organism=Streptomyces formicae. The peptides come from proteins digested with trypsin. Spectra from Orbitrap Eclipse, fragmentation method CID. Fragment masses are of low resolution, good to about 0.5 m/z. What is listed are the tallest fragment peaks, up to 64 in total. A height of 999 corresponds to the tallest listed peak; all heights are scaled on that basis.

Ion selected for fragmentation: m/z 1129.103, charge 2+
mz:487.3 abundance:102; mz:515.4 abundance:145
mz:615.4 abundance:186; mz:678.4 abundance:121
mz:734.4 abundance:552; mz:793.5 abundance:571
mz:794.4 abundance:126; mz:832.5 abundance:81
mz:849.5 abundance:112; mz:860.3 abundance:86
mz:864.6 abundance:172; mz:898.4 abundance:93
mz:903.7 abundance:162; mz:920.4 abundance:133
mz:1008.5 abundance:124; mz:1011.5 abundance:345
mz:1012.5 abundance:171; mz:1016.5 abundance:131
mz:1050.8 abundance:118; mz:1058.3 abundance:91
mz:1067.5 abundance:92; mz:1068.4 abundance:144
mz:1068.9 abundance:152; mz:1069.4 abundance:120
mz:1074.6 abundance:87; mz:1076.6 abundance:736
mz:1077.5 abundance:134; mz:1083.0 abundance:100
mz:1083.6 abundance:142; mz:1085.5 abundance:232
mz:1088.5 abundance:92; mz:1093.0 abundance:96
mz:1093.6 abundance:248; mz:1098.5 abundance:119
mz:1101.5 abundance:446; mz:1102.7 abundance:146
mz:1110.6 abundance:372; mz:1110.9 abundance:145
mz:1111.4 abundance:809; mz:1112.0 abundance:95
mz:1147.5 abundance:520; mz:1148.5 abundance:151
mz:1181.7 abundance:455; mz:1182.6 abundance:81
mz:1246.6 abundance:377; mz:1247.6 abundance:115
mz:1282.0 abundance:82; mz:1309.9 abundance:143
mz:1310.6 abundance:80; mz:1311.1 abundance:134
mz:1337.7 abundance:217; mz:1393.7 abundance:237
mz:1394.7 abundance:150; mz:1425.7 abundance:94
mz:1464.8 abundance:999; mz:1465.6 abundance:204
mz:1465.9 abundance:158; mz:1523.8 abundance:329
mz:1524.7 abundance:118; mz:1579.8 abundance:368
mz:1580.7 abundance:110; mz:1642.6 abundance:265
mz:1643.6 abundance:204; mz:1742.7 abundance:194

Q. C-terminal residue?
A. Arginine [R].

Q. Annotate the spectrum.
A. [(487.3, "a2"), (515.4, "b2"), (678.4, "b3"), (734.4, "y6"), (793.5, "b4"), (794.4, "b4 M+1"), (849.5, "y7"), (864.6, "b5"), (920.4, "y8"), (1011.5, "b6"), (1012.5, "b6 M+1"), (1076.6, "y10"), (1077.5, "y10 M+1"), (1110.6, "b7"), (1147.5, "y11"), (1148.5, "y11 M+1"), (1181.7, "b8"), (1182.6, "b8 M+1"), (1246.6, "y12"), (1247.6, "y12 M+1"), (1337.7, "b10"), (1393.7, "y13"), (1394.7, "y13 M+1"), (1464.8, "y14"), (1465.6, "y14 M+1"), (1523.8, "b12"), (1524.7, "b12 M+1"), (1579.8, "y15"), (1580.7, "y15 M+1"), (1742.7, "y16")]

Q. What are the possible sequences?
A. (tmtpro)-PLYDAFVAGVADLMESVR
ID confidence: highly likely